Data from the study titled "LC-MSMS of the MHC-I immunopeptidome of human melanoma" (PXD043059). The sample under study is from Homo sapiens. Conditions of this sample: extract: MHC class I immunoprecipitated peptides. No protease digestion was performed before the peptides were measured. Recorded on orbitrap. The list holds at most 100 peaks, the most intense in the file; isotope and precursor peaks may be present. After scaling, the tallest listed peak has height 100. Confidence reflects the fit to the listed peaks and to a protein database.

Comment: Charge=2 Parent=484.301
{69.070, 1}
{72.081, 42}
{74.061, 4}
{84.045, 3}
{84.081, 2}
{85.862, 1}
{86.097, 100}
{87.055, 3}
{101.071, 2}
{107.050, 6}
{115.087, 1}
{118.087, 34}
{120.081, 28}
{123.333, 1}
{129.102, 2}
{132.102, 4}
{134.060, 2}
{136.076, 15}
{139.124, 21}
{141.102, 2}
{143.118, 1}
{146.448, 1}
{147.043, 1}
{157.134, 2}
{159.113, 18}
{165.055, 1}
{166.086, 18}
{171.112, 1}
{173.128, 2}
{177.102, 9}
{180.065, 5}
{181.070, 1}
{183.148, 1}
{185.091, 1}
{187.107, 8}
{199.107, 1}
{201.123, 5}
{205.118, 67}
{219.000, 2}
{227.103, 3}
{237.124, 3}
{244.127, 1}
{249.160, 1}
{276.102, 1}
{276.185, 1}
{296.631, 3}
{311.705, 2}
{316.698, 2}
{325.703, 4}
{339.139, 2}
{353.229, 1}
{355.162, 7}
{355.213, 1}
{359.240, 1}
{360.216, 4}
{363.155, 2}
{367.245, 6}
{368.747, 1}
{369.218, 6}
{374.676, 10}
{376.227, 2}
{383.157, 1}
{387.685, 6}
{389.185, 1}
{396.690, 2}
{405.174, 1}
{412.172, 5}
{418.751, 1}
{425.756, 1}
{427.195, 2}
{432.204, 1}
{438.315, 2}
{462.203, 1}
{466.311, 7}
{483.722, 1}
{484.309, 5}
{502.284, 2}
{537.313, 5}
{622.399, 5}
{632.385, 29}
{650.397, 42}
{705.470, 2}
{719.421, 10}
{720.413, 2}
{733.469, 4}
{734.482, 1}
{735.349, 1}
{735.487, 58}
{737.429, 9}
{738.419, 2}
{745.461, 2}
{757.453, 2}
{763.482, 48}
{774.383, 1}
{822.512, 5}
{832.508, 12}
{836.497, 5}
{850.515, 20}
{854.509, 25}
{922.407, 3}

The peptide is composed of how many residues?
9 residues in total.

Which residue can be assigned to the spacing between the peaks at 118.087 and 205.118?
The match is serine (S): gap 87.031, residue mass 87.032.

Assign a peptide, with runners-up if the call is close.
  IPRVPSLSV (confidence 0.99)

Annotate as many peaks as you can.
118.087 y1
205.118 y2
502.284 y5
757.453 y7
854.509 y8
367.245 b3
466.311 b4
650.397 b6
325.703 b6^2+
763.482 b7
850.515 b8
425.756 b8^2+
187.107 y2-H2O
836.497 y8-H2O
418.751 y8-H2O^2+
632.385 b6-H2O
316.698 b6-H2O^2+
745.461 b7-H2O
832.508 b8-H2O
183.148 a2
438.315 a4
622.399 a6
735.487 a7
173.128 int(SL-CO)
185.091 int(PS)
201.123 int(SL)
353.229 int(PRV)
537.313 int(PRVPS)
72.081 immonium V
86.097 immonium L/I

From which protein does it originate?
Ribonuclease P protein subunit p38 (RPP38, P78345), residues 197 to 205.

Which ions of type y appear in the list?
y1, y2, y5, y7 and y8.

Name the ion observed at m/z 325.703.
Ion b6^2+ is the peak at m/z 325.703: the first 6 residues (IPRVPS), charge 2+.

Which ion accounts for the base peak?
m/z 86.097 is assigned as immonium L/I, that is, the immonium ion of leucine or isoleucine.